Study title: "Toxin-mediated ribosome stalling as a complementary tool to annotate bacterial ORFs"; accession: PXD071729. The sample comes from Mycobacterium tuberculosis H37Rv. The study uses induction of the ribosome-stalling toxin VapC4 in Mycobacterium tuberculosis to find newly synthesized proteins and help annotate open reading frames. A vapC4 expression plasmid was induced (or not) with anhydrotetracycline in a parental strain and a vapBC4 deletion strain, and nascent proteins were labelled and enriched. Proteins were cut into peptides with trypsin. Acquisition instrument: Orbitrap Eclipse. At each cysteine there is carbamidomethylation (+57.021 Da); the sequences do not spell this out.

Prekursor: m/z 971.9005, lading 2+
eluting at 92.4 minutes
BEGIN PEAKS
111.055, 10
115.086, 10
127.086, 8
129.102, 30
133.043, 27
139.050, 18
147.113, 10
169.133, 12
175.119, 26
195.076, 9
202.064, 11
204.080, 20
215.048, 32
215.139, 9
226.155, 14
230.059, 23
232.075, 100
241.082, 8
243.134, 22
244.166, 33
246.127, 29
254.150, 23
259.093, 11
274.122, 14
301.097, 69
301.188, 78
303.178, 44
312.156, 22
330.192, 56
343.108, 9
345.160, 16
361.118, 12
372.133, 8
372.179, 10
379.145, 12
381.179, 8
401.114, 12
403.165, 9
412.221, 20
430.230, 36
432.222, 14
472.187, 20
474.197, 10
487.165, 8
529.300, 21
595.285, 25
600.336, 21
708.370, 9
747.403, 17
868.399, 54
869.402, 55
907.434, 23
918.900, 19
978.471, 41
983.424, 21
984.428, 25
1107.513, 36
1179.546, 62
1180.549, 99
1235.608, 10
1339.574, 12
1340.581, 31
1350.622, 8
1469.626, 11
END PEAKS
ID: unidentified
Precursor neutral mass: 1941.786 Da